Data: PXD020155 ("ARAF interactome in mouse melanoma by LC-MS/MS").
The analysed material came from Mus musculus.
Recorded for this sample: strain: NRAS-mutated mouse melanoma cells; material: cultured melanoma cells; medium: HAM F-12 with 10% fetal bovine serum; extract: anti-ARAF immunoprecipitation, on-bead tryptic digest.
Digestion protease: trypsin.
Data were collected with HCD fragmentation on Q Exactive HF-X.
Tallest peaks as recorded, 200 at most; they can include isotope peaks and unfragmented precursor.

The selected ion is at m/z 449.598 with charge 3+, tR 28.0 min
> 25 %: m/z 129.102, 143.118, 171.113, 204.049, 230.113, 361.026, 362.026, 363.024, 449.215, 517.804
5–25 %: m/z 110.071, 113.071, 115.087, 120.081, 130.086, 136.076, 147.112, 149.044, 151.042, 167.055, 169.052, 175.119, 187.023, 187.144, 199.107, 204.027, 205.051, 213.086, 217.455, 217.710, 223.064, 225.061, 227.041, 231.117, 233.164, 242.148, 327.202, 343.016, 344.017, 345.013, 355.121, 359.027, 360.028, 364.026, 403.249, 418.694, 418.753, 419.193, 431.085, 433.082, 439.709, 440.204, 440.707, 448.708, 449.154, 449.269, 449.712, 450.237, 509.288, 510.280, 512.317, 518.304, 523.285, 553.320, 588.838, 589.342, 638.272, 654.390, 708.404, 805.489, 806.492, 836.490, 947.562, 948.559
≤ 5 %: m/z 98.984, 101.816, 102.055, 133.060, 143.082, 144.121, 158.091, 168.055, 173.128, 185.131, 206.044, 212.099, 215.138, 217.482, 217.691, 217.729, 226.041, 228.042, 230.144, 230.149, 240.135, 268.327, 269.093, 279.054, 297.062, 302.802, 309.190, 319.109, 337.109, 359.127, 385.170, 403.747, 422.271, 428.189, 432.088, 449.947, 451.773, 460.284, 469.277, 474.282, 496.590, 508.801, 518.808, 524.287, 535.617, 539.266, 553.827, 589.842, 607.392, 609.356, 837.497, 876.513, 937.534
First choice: AVAAPTKGKPPVPN [near certain, 99%]
Molecular formula: C61H103N17O17
Calculated mass: 1345.7718 Da
Matched intensity: 31%
Backbone bonds with an ion: 9 of 13
Protein: Treacle protein (Tcof1, O08784)
Protein positions: 708-721
Taxon: Mus musculus
Precursor neutral mass: 1345.772 Da
Cleavage: one end was not made by the enzyme
Residues whose order the peaks leave open: A1-V2, G8-K9, P10-V12
Explained peaks:
y1: 133.060
a2: 143.118
a2 isotope: 144.121
b2: 171.113
y2-NH3: 213.086
y2: 230.113
y2 isotope: 231.117
int(AAP): 240.135
b3: 242.148
int(PTK-H2O): 309.190
int(PTK): 327.202
y8²⁺: 418.753
y9²⁺: 469.277
y10-H2O²⁺: 508.801
y10-NH3²⁺: 509.288
int(PTKGK): 512.317
y10²⁺: 517.804
y10²⁺ isotope: 518.304
y10²⁺ 2nd isotope: 518.808
y5: 523.285
y5 isotope: 524.287
y11²⁺: 553.320
y12²⁺: 588.838
y12²⁺ isotope: 589.342
y12²⁺ 2nd isotope: 589.842
y7: 708.404
y8: 836.490
y8 isotope: 837.497
y9: 937.534